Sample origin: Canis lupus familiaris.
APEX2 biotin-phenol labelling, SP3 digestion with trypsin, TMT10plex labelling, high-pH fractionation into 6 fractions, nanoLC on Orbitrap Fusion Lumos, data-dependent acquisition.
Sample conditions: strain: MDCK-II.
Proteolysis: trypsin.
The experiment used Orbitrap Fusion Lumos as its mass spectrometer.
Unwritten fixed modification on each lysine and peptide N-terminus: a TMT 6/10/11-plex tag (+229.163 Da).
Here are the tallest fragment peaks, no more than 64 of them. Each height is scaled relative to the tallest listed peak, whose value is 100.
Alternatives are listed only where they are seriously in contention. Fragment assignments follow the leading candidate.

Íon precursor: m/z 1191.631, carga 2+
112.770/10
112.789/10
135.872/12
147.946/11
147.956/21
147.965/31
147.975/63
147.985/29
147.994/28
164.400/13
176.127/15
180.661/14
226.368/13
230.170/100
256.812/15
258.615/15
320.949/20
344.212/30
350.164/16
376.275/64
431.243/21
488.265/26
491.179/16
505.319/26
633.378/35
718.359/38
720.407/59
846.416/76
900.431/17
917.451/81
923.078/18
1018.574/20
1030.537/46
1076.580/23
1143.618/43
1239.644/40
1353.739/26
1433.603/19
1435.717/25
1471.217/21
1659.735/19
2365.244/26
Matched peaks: 376.275 y1, 505.319 y2, 633.378 y3, 720.407 y4, 1076.580 y7, 1239.644 y8, 344.212 b1, 431.243 b2, 488.265 b3, 718.359 b5, 846.416 b6, 917.451 b7, 1030.537 b8, 1143.618 b9, 1435.717 b11, 900.431 b7-NH3, 230.170 cleaved tag
Suggested sequence: NSGTEQALLYEQVSQEK
Reliability: very high, 99%
Mods: only the fixed ones; Explained intensity: 60%; Cleavages seen: 14 of 16; Residues the ladder does not order: T4-E5, Q12-V13